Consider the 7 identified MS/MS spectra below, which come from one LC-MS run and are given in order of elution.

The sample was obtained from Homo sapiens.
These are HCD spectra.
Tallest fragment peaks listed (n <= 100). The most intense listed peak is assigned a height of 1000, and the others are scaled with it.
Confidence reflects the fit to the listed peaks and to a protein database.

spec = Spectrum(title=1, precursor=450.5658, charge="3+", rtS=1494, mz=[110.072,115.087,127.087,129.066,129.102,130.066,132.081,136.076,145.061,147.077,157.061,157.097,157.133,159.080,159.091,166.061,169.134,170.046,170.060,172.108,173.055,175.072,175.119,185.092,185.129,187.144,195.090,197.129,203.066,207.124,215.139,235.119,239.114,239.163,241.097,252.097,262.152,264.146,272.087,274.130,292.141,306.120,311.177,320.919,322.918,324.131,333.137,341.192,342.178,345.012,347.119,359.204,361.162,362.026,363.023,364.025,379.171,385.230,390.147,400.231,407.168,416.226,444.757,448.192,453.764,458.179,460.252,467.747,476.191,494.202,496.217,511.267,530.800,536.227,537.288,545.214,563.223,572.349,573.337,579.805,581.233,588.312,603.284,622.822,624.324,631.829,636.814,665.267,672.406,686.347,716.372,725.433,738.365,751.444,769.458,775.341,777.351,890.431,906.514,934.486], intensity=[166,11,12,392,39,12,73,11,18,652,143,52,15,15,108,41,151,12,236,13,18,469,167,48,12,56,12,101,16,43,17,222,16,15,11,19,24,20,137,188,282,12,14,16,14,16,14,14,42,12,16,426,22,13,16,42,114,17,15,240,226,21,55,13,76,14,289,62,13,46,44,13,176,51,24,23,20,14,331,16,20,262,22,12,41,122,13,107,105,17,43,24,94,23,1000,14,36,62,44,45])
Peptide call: SSDGPHPVITPSR (very strong, 99%)
Modified residues: none
Monoisotopic mass: 1348.6735 Da
Protein match: Mucin-20 (MUC20, Q8N307)
Interpreted peaks: {"imm H": 110.072, "DG-CO internal": 145.061, "a2": 147.077, "b2-H2O": 157.061, "PS-CO internal": 157.097, "PV-CO internal": 169.134, "DG internal": 173.055, "b2": 175.072, "y1": 175.119, "PS internal": 185.092, "IT-CO internal": 187.144, "PV internal": 197.129, "SD internal": 203.066, "PH-CO internal": 207.124, "IT internal": 215.139, "PH internal": 235.119, "y2": 262.152, "b3-H2O": 272.087, "GPH internal": 292.141, "y3-H2O": 341.192, "y3-NH3": 342.178, "b4": 347.119, "y3": 359.204, "y7 2+": 385.230, "DGPH internal": 407.168, "y8-H2O 2+": 444.757, "y8 2+": 453.764, "y4": 460.252, "y10 2+": 530.800, "b6-H2O": 563.223, "y5": 573.337, "y11-NH3 2+": 579.805, "b6": 581.233, "y11 2+": 588.312, "y12-H2O 2+": 622.822, "y12 2+": 631.829, "y6": 672.406, "y7-H2O": 751.444, "y7": 769.458, "b8": 777.351, "b9": 890.431, "y8": 906.514}

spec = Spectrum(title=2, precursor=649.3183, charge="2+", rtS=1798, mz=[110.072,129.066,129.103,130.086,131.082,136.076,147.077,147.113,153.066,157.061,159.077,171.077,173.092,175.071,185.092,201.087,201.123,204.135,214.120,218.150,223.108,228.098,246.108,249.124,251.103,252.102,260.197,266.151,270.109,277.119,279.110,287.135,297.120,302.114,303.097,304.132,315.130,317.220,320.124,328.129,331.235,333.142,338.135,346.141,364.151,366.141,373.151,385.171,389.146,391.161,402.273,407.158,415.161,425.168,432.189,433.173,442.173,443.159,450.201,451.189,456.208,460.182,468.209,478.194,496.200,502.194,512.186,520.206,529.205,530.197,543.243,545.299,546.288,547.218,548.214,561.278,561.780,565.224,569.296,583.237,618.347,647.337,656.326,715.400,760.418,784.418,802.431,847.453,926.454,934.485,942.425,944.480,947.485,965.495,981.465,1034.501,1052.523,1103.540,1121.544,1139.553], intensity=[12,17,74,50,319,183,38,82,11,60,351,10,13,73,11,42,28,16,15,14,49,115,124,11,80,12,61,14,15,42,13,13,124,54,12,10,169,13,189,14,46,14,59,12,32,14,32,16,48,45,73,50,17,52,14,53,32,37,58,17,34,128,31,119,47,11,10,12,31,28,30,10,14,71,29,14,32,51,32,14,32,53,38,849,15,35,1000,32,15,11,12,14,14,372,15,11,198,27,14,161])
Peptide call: SASSYSPSEAALK (very strong, 99%)
Modified residues: none
Monoisotopic mass: 1296.6198 Da
Protein match: Mucin-20 (MUC20, Q8N307)
Interpreted peaks: {"y1-H2O": 129.103, "y1-NH3": 130.086, "a2": 131.082, "imm Y": 136.076, "SS-CO internal": 147.077, "y1": 147.113, "SS-H2O internal": 157.061, "b2": 159.077, "EA-CO internal": 173.092, "SS internal": 175.071, "SP internal": 185.092, "EA internal": 201.087, "SY-CO internal": 223.108, "b3-H2O": 228.098, "b3": 246.108, "SY internal": 251.103, "y2": 260.197, "b4-H2O": 315.130, "SSY-H2O internal": 320.124, "y3": 331.235, "b4": 333.142, "SSY internal": 338.135, "PSEA internal": 385.171, "y4": 402.273, "SSYS internal": 425.168, "PSEAA internal": 456.208, "a5": 468.209, "b5-H2O": 478.194, "b5": 496.200, "y11-H2O 2+": 561.278, "b6-H2O": 565.224, "PSEAAL internal": 569.296, "b6": 583.237, "y6": 618.347, "y7": 715.400, "y8-H2O": 784.418, "y8": 802.431, "y9-H2O": 947.485, "y9": 965.495, "y10": 1052.523, "y11-H2O": 1121.544, "y11": 1139.553}

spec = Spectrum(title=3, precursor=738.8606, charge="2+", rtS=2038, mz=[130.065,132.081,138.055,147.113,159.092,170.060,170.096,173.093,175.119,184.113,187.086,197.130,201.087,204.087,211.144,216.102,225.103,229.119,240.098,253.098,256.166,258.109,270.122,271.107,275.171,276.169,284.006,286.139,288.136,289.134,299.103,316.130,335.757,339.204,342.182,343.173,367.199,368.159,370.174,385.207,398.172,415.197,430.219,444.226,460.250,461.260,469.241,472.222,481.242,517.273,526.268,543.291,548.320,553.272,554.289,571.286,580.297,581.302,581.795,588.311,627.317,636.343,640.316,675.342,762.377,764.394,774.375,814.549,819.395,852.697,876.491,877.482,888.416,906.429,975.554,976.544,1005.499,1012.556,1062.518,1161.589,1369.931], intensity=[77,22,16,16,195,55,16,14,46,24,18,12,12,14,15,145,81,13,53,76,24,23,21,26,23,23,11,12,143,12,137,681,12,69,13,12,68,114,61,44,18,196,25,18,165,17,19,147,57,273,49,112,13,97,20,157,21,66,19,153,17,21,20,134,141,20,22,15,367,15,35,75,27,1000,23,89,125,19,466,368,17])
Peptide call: WEVGVSGSSAGPSTR (very strong, 99%)
Modified residues: none
Monoisotopic mass: 1475.7005 Da
Protein match: Mucin-20 (MUC20, Q8N307)
Interpreted peaks: {"imm W": 159.092, "y1": 175.119, "EV internal": 229.119, "VGV internal": 256.166, "y2": 276.169, "EVG internal": 286.139, "a2": 288.136, "b2": 316.130, "EVGV internal": 385.207, "b3": 415.197, "a4": 444.226, "y4": 460.250, "b4": 472.222, "y5": 517.273, "a5": 543.291, "b5-H2O": 553.272, "b5": 571.286, "y13 2+": 581.302, "y6": 588.311, "b6-H2O": 640.316, "y7": 675.342, "y8": 762.377, "y9": 819.395, "y10-H2O": 888.416, "y10": 906.429, "y11": 1005.499, "y12": 1062.518, "y13": 1161.589}

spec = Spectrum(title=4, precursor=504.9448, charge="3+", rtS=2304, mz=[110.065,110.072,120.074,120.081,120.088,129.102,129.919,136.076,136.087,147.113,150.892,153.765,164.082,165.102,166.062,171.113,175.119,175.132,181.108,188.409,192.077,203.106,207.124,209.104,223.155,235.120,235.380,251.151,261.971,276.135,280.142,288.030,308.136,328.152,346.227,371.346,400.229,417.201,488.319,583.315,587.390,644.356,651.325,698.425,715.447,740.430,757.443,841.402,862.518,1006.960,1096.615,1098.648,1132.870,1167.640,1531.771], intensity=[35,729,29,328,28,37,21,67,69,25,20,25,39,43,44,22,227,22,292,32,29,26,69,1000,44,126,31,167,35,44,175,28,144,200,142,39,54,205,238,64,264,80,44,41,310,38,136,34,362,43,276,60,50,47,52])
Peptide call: HAHAPHFQVSLLR (very strong, 99%)
Modified residues: none
Monoisotopic mass: 1511.8110 Da
Protein match: Mucin-20 (MUC20, Q8N307)
Interpreted peaks: {"imm H": 110.072, "imm F": 120.081, "y1": 175.119, "a2": 181.108, "PH-CO internal": 207.124, "b2": 209.104, "PH internal": 235.120, "FQ internal": 276.135, "AHA internal": 280.142, "b3-H2O": 328.152, "b4": 417.201, "y4": 488.319, "y5": 587.390, "y11-NH3 2+": 644.356, "y6-NH3": 698.425, "y6": 715.447, "y7": 862.518}

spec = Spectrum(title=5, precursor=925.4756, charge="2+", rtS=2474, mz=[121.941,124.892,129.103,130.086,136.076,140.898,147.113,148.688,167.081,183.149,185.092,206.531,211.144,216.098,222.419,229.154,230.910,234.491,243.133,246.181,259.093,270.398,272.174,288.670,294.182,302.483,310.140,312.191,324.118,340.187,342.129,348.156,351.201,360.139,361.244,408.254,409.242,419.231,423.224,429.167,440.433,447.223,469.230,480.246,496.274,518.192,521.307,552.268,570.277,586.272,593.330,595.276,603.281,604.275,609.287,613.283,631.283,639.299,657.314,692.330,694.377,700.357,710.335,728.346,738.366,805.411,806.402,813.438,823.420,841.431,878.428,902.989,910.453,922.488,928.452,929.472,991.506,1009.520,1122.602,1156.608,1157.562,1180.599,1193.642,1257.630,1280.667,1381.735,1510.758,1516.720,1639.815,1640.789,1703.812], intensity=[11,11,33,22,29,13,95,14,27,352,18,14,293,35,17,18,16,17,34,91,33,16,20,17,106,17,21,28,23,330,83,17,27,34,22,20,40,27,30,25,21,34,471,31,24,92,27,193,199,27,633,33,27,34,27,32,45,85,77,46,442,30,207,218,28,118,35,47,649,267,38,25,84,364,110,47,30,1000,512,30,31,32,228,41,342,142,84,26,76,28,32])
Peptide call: PLEETSALSVETPSYVK (very strong, 99%)
Modified residues: none
Monoisotopic mass: 1848.9357 Da
Protein match: Mucin-20 (MUC20, Q8N307)
Interpreted peaks: {"y1-H2O": 129.103, "y1-NH3": 130.086, "imm Y": 136.076, "y1": 147.113, "PS-H2O internal": 167.081, "a2": 183.149, "PS internal": 185.092, "b2": 211.144, "y2-NH3": 229.154, "LE internal": 243.133, "y2": 246.181, "EE internal": 259.093, "a3": 312.191, "b3": 340.187, "EET-H2O internal": 342.129, "PSY internal": 348.156, "EET internal": 360.139, "y3": 409.242, "PSYV internal": 447.223, "b4": 469.230, "y4": 496.274, "b5-H2O": 552.268, "b5": 570.277, "y5": 593.330, "b6-H2O": 639.299, "b6": 657.314, "y6": 694.377, "b7-H2O": 710.335, "b7": 728.346, "y7-H2O": 805.411, "a8": 813.438, "y7": 823.420, "b8": 841.431, "b9-H2O": 910.453, "y8": 922.488, "y9-H2O": 991.506, "y9": 1009.520, "y10": 1122.602, "y11": 1193.642, "b12": 1257.630, "y12": 1280.667, "y14": 1510.758, "y15": 1639.815}

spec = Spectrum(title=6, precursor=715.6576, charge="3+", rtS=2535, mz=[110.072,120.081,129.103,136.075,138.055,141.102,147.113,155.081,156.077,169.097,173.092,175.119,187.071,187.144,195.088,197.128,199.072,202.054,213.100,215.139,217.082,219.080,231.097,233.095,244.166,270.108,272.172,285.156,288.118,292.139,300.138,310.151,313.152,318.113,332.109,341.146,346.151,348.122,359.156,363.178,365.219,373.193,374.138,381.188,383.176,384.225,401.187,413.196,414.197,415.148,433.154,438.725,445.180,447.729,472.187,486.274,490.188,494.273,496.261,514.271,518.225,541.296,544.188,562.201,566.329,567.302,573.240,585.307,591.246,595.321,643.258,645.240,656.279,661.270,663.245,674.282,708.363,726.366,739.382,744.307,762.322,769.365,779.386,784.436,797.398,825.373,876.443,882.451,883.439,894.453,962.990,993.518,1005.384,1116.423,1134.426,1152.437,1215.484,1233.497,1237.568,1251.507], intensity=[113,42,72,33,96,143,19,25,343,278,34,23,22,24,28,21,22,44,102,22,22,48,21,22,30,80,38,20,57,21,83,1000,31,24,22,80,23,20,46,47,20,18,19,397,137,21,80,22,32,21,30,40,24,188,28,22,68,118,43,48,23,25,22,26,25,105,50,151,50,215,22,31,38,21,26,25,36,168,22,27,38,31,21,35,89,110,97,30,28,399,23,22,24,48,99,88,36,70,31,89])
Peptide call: ADTAMTTDDTEVPAMTLAPGH (very strong, 99%)
Modified residues: none
Monoisotopic mass: 2143.9402 Da
Protein match: Mucin-20 (MUC20, Q8N307)
Interpreted peaks: {"imm H": 110.072, "PA-CO internal": 141.102, "PG internal": 155.081, "y1": 156.077, "PA internal": 169.097, "TA internal": 173.092, "b2": 187.071, "TL-CO internal": 187.144, "y2-H2O": 195.088, "VP internal": 197.128, "DT-H2O internal": 199.072, "y2": 213.100, "TL internal": 215.139, "DT internal": 217.082, "TE internal": 231.097, "MT internal": 233.095, "b3-H2O": 270.108, "b3": 288.118, "y3-H2O": 292.139, "PAM internal": 300.138, "y3": 310.151, "TDD internal": 332.109, "b4-H2O": 341.146, "b4": 359.156, "y4-H2O": 363.178, "y4": 381.188, "PAMT internal": 401.187, "TTDD internal": 433.154, "y9-H2O 2+": 438.725, "y9 2+": 447.729, "b5-H2O": 472.187, "y5": 494.273, "PAMTL internal": 514.271, "b6-H2O": 573.240, "PAMTLA internal": 585.307, "b6": 591.246, "y6": 595.321, "b7-H2O": 674.282, "y7": 726.366, "y8-H2O": 779.386, "y8": 797.398, "y9-H2O": 876.443, "y9": 894.453, "y10": 993.518, "b10-H2O": 1005.384, "b11-H2O": 1134.426, "b11": 1152.437, "b12-H2O": 1233.497, "b12": 1251.507}

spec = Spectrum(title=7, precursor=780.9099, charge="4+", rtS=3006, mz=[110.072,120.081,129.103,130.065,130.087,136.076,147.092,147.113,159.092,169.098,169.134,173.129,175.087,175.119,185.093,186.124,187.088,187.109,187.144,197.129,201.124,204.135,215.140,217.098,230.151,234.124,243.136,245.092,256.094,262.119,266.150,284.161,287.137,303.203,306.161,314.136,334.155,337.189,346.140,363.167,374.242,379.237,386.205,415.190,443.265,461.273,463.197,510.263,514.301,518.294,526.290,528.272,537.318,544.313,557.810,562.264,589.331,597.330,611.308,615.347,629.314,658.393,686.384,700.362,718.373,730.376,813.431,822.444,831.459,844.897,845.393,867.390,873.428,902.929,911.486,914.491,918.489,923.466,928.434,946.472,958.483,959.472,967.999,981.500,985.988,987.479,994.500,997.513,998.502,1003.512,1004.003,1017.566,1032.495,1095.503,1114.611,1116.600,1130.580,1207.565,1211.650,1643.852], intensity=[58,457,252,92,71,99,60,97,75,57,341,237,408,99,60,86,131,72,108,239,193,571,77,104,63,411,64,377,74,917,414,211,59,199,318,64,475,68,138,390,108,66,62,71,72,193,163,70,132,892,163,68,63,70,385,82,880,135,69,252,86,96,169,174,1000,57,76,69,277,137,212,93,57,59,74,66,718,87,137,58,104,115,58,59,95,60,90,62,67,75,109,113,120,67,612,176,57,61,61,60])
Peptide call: EETSALSVETPSYVKVSGAAPVSIEAGSAVGK (strong, 90%)
Modified residues: none
Monoisotopic mass: 3119.5874 Da
Protein match: Mucin-20 (MUC20, Q8N307)
Interpreted peaks: {"y1-H2O": 129.103, "y1-NH3": 130.087, "imm Y": 136.076, "y1": 147.113, "y2-H2O": 186.124, "y2-NH3": 187.109, "y2": 204.135, "PVS-H2O internal": 266.150, "PVS internal": 284.161, "SGAA internal": 287.137, "y3": 303.203, "y4": 374.242, "y5-H2O": 443.265, "y5": 461.273, "y6": 518.294, "PVSIE internal": 526.290, "y12 2+": 557.810, "y7": 589.331, "y8-H2O": 700.362, "y8": 718.373, "y9": 831.459, "y10": 918.489, "b9-H2O": 928.434, "b19-H2O 2+": 959.472, "b20 2+": 1004.003, "y11": 1017.566, "y12": 1114.611}